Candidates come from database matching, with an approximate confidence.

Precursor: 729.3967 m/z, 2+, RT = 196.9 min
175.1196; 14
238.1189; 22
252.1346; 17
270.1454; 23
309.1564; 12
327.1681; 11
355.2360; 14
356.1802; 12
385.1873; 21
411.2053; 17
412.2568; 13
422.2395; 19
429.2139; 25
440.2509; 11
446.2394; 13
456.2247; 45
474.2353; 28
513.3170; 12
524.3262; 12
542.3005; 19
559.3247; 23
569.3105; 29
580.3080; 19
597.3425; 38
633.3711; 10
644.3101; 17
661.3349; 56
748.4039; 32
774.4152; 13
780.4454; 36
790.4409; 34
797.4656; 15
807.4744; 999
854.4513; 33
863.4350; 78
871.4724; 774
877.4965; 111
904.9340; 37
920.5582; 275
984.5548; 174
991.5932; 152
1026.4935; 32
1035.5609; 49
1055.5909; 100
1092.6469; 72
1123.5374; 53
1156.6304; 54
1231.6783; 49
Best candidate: FGPTALPLPM(ox)LER
Reliability: 0.99
Modified residues: oxidation on M10; Molecular formula: C67H108N16O18S; Calculated monoisotopic mass: 1456.7748 Da; Cleavages seen: 7 of 12; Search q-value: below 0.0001; Source protein: FAD Malate-dehydrogenase (MDH-FAD) (BN1205_082260, B9QDS4); Residues: 386-398; Taxon: Toxoplasma gondii; Residues the ladder does not order: F1-P3, P9-E12
Fragment matches: 807.4744 (y7-CH4SO), 871.4724 (y7), 920.5582 (y8-CH4SO), 984.5548 (y8), 991.5932 (y9-CH4SO), 1055.5909 (y9), 1092.6469 (y10-CH4SO), 661.3349 (y5), 1156.6304 (y10), 456.2247 (b5-H2O), 854.4513 (y7-NH3), 569.3105 (b6-H2O), 474.2353 (b5), 270.1454 (internal PTA), 385.1873 (b4-H2O), 252.1346 (internal PTA-H2O), 644.3101 (y5-NH3), 797.4656 (b8), 175.1196 (y1), 446.2394 (a5), 774.4152 (y6), 327.1681 (internal GPTA)

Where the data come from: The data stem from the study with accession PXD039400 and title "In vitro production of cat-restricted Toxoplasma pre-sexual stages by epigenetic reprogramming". The study covers Homo sapiens and Toxoplasma gondii RH. Sample conditions: strain: RH AP2XII-1 mAID / AP2XI-2 mAID; material: infected human foreskin fibroblast cells; genotype: AP2XII-1 and AP2XI-2 conditional double knockdown (auxin-inducible degron); treatment: indole-3-acetic acid (AP2 depletion); time: 48 h; medium: DMEM with 10% fetal bovine serum. Protein cleavage by trypsin. Instrument of acquisition: Q Exactive HF.